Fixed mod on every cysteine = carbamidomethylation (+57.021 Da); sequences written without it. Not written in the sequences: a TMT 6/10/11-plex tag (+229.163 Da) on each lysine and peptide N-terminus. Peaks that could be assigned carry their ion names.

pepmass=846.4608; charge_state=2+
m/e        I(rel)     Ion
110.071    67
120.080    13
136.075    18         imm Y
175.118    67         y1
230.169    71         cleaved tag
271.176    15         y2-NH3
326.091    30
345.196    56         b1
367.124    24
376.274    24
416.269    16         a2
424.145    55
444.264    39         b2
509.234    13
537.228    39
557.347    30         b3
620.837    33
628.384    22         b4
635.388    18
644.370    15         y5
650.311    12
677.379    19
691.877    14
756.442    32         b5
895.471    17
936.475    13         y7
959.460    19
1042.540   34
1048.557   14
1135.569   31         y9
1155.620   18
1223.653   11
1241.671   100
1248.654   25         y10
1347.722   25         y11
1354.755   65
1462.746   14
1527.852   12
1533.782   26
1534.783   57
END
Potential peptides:
* DVIAQYEEQVIR (99%)
Mods: only the fixed ones
Elemental formula: C72[13C]4H123N18[15N]O24
Mass error: -1.3 ppm
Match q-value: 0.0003
Protein: CEP63/Deup1 N-terminal domain-containing protein (NEMVEDRAFT_v1g214386, A7SM39)
Species: Nematostella vectensis
Order not shown by the fragments: Y6-E7, E8-I11

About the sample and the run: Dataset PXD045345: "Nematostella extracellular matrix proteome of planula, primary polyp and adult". The sample comes from Nematostella vectensis. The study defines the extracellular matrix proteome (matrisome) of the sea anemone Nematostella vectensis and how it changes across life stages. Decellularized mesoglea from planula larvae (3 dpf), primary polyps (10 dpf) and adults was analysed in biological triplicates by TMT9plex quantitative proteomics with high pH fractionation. Experimental condition: material: decellularized mesoglea (extracellular matrix). For digestion, trypsin was used. Instrument of acquisition: Q Exactive.